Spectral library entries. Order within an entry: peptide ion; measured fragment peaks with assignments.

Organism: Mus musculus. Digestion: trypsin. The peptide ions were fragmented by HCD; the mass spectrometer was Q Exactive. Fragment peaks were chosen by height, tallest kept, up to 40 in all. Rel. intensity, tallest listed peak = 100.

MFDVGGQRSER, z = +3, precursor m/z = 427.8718
98.984	4	?
104.053	83	imm. M
106.049	4	?
110.071	10	?
120.081	49	imm. F
127.087	6	?
129.102	16	?
130.086	7	?
132.081	7	?
147.113	14	?
155.082	6	?
166.061	6	?
175.119	24	y1
187.107	15	?
206.100	25	?
234.123	5	?
251.121	52	a2
251.149	10	?
260.197	8	?
263.102	8	internal FD
279.118	5	b2
301.186	5	?
361.714	6	?
370.719	10	?
378.199	12	?
394.142	5	b3
395.200	19	y7++
444.735	99	y8++
471.741	5	?
493.739	5	y9-NH3++
502.249	100	y9++
525.270	5	?
528.762	28	?
575.783	74	y10++
580.284	16	?
580.778	9	?
594.278	6	?
603.372	8	?
715.341	5	y6-NH3
772.367	18	y7-NH3
Confidence: confident